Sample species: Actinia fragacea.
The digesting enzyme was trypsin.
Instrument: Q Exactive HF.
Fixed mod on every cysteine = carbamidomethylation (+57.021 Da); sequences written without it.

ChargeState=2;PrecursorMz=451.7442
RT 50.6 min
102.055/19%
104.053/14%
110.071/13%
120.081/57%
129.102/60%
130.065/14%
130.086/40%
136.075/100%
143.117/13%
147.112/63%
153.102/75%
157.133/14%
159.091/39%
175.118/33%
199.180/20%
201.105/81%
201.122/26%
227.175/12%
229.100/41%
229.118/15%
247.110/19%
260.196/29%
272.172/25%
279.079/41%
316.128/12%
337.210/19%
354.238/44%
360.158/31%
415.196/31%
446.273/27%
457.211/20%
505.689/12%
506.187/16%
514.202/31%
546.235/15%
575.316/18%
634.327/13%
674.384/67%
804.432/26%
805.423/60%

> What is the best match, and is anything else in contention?
* PMVEWLK (0.99)

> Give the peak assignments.
147.112,y1 +K
260.196,y2 +L
446.273,y3 +W
575.316,y4 +E
674.384,y5 +V
805.423,y6 +M
229.100,b2 +PM
457.211,b4 +VE
129.102,y1-H2O
130.086,y1-NH3
201.105,a2
360.158,internal MVE
415.196,internal VEW
546.235,internal MVEW
102.055,imm. E
104.053,imm. M
159.091,imm. W

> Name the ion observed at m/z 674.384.
You are looking at y5 at m/z 674.384, which corresponds to the last 5 residues (VEWLK), charge 1+.

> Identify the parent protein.
Titin-like isoform X3 (LOC116288075, A0A6P8HDK5, Actinia tenebrosa), residues 11244 to 11250.

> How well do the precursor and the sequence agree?
The computed m/z is 451.7439; the error is therefore +0.8 ppm.

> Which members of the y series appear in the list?
y1, y2, y3, y4, y5 and y6.